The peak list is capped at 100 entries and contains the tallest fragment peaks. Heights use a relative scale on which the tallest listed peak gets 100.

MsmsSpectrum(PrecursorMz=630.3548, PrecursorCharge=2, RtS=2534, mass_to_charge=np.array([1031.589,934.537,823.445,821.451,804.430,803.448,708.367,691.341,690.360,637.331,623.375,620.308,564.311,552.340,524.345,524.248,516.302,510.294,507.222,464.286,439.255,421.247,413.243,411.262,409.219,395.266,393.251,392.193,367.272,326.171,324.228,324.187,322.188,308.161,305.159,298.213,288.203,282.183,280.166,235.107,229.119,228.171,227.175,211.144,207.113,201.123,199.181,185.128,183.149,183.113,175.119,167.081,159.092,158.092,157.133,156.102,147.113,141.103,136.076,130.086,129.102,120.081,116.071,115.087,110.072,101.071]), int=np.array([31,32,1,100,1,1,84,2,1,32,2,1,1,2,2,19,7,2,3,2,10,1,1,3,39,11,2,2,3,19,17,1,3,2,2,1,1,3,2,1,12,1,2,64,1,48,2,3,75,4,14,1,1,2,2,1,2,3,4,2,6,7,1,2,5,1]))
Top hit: DLPLLAIDSFR
Posterior probability: 99%
Calculated mass: 1258.6921 Da
Share of listed intensity explained: 93%
Order taken from the database: D1-L2
Fragment annotation: 120.081 -> imm F; 157.133 -> internal-LA-CO; 158.092 -> y1-NH3; 175.119 -> y1; 183.149 -> internal-LP-CO; 185.128 -> internal-LA; 199.181 -> internal-LL-CO; 201.123 -> a2; 207.113 -> internal-SF-CO; 211.144 -> internal-LP; 227.175 -> internal-LL; 229.119 -> b2; 235.107 -> internal-SF; 298.213 -> internal-LLA; 305.159 -> y2-NH3; 308.161 -> b3-H2O; 322.188 -> y2; 324.228 -> internal-LPL; 326.171 -> b3; 392.193 -> y3-NH3; 395.266 -> internal-PLLA; 409.219 -> y3; 411.262 -> a4; 421.247 -> b4-H2O; 439.255 -> b4; 507.222 -> y4-NH3; 516.302 -> y9++; 524.248 -> y4; 524.345 -> a5; 552.340 -> b5; 620.308 -> y5-NH3; 623.375 -> b6; 637.331 -> y5; 690.360 -> y6-H2O; 691.341 -> y6-NH3; 708.367 -> y6; 803.448 -> y7-H2O; 804.430 -> y7-NH3; 821.451 -> y7; 934.537 -> y8; 1031.589 -> y9

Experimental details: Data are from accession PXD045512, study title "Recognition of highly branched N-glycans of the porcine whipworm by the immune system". The sample was prepared from Trichuris suis. SDS-PAGE band excised, reduced, alkylated, in-gel trypsin digestion; nano-LC on Acclaim PepMap C18 (25 cm) with acetonitrile/formic acid gradient; Q Exactive HF Orbitrap, positive mode, top-10 HCD data-dependent acquisition. The digesting enzyme was trypsin.